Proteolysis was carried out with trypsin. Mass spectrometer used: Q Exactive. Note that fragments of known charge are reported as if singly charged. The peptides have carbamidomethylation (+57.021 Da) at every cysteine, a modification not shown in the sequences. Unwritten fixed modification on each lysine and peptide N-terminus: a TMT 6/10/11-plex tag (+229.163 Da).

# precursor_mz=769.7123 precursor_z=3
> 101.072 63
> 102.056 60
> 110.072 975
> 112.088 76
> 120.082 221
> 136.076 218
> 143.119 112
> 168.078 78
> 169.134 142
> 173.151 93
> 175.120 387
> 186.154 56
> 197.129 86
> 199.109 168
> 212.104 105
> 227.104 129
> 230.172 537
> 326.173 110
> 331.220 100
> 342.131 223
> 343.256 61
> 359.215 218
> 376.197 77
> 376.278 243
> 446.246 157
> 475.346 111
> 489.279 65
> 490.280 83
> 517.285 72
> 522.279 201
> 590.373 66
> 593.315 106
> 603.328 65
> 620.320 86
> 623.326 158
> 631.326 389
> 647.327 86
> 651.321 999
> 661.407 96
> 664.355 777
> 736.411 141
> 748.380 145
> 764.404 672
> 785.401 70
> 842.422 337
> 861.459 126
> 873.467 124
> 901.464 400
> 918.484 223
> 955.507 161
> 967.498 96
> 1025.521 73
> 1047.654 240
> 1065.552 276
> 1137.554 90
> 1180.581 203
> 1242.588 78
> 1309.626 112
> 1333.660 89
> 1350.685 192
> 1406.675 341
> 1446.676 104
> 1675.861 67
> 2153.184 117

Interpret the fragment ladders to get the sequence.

The uncharged mass of the precursor at m/z 769.7123 (3+) is 2306.115 Da.

y ladder, starting at 19.018 for water plus a proton, read from the C-terminus:
y1 175.120: +156.102 = R
y3 376.197: +201.077 = a gap that fits N + S (order open)
y4 489.279: +113.082 = L/I
y5 620.320: +131.041 = M
y6 748.380: +128.060 = Q
y7 861.459: +113.079 = L/I
y8 918.484: +57.025 = G
y9 1065.552: +147.068 = F
y10 1180.581: +115.029 = D
y11 1309.626: +129.045 = E
y12 1406.675: +97.049 = P
From the final y ion to the full peptide (MH+): 900.45 = a gap that this step does not resolve

b series (read from the N-terminus; start 1.007, a proton):
b1 359.215: +358.208 = E with the terminal +229.16
b2 522.279: +163.064 = Y
b3 651.321: +129.042 = E
b4 764.404: +113.083 = L/I
b5 901.464: +137.060 = H
b(n) 1242.588: +341.124 = a gap that this step does not resolve
b(n) 1446.676: +204.088 = a gap that fits F + G (order open)

These steps get as far as EYELHPEDFGLQML(201.077 Da)R, leaving the gaps open. Read L as L or I.

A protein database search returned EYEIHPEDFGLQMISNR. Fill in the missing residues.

Gap 201.077 -> SN (201.075)
Its calculated mass is 2306.120 Da, and the precursor gives 2306.115.

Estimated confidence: 0.99
Annotated peaks: 651.321 b3 | 110.072 Imm-H | 764.404 b4 | 230.172 tag ion | 901.464 b5 | 175.120 y1 | 1406.675 y12 | 1065.552 y9 | 342.131 internal PED | 918.484 y8 | 120.082 Imm-F | 359.215 b1 | 136.076 Imm-Y | 1180.581 y10 | 522.279 b2 | 199.109 internal PE-CO | 623.326 a3 | 748.380 y6 | 736.411 a4 | 227.104 internal PE | 861.459 y7 | 873.467 a5 | 1309.626 y11 | 1446.676 b10 | 331.220 a1 | 620.320 y5 | 1242.588 b8 | 376.197 y3 | 112.088 Imm-R-NH3 | 489.279 y4 | 101.072 Imm-Q | 102.056 Imm-E